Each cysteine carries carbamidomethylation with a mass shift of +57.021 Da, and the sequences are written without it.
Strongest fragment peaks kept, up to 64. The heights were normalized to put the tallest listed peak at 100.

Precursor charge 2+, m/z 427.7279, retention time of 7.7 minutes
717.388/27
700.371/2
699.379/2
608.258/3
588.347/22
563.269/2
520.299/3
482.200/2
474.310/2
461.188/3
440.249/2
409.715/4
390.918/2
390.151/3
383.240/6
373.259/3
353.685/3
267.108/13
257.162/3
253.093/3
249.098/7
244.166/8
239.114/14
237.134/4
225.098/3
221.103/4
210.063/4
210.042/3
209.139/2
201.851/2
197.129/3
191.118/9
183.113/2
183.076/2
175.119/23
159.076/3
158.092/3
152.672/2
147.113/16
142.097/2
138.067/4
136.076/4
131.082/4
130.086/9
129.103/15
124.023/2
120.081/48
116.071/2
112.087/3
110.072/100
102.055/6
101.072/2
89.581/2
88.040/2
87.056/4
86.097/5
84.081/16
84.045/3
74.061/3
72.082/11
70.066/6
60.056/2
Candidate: HENTVVR
Confidence: firm, 99%
Could also be: -
Elemental formula: C35H59N13O12 | Precursor error: +0.7 ppm | Bonds covered: 5 of 6 | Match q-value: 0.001 | Protein's organism: Caenorhabditis elegans
Fragment ions:
717.388/27 y6
700.371/2 y6-NH3
699.379/2 y6-H2O
608.258/3 unknown
588.347/22 y5
563.269/2 unknown
520.299/3 unknown
482.200/2 b4
474.310/2 y4
461.188/3 unknown
440.249/2 unknown
409.715/4 unknown
390.918/2 unknown
390.151/3 unknown
383.240/6 unknown
373.259/3 y3
353.685/3 unknown
267.108/13 b2
257.162/3 y2-NH3
253.093/3 unknown
249.098/7 b2-H2O
244.166/8 unknown
239.114/14 a2
237.134/4 unknown
225.098/3 unknown
221.103/4 unknown
210.063/4 unknown
210.042/3 unknown
209.139/2 unknown
201.851/2 unknown
197.129/3 unknown
191.118/9 unknown
183.113/2 unknown
183.076/2 unknown
175.119/23 y1
159.076/3 unknown
158.092/3 y1-NH3
152.672/2 unknown
147.113/16 unknown
142.097/2 unknown
138.067/4 unknown
136.076/4 unknown
131.082/4 unknown
130.086/9 unknown
129.103/15 unknown
124.023/2 unknown
120.081/48 unknown
116.071/2 unknown
112.087/3 immonium R-NH3
110.072/100 immonium H
102.055/6 immonium E
101.072/2 unknown
89.581/2 unknown
88.040/2 unknown
87.056/4 immonium N
86.097/5 unknown
84.081/16 unknown
84.045/3 immonium E-H2O
74.061/3 immonium T
72.082/11 immonium V
70.066/6 unknown
60.056/2 unknown

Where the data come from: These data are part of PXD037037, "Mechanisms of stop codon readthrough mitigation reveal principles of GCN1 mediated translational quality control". Species in the dataset: Caenorhabditis elegans and Homo sapiens. Protein digestion was performed with trypsin. Fragmentation by HCD; spectra measured on Q Exactive HF.